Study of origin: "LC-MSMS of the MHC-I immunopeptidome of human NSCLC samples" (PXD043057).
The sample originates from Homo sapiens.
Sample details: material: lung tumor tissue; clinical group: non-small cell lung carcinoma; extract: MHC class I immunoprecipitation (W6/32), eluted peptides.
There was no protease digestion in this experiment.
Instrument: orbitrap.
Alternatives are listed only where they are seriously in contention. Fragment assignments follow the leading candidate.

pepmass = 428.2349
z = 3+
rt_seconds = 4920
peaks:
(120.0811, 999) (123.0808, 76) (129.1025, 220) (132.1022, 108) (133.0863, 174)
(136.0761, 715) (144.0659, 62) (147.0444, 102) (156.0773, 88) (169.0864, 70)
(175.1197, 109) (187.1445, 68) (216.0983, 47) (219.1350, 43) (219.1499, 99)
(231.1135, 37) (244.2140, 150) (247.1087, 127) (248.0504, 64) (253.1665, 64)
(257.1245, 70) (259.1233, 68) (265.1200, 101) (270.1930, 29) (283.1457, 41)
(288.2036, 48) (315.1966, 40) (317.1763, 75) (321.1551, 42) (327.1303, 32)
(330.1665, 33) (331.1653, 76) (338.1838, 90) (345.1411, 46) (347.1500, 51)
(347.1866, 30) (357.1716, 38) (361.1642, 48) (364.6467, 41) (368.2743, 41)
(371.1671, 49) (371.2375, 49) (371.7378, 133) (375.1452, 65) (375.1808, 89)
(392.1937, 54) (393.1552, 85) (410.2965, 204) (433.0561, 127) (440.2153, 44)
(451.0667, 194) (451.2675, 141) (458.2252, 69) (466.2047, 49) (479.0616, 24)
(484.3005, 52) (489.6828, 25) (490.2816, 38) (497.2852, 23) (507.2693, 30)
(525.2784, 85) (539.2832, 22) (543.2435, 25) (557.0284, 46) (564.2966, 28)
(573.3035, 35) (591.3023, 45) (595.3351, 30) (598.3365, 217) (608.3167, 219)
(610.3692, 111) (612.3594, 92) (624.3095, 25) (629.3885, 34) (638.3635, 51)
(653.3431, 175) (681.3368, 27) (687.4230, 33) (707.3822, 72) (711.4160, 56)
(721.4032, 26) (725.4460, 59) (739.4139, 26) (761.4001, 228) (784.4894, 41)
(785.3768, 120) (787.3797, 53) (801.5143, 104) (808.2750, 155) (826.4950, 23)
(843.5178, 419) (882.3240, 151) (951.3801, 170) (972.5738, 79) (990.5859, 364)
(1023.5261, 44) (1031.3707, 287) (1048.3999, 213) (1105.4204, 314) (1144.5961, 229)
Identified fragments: 175.1197 y1; 629.3885 y5; 315.1966 y5(2+); 371.7378 y6(2+); 843.5178 y7; 990.5859 y8; 484.3005 y4-NH3; 612.3594 y5-NH3; 725.4460 y6-NH3; 826.4950 y7-NH3; 972.5738 y8-H2O; 265.1200 a2; 120.0811 imm. F; 136.0761 imm. Y
Assignment: EYFTLQIRGR (very strong, 99%)
Modifications: none
Chemical formula: C58H91N17O16
Monoisotopic mass: 1281.6830 Da
Backbone bonds with an ion: 5 of 9
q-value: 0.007
Observed mass: 1281.683 Da
Order not fixed by the main ion series: E1-Y2, Q6-G9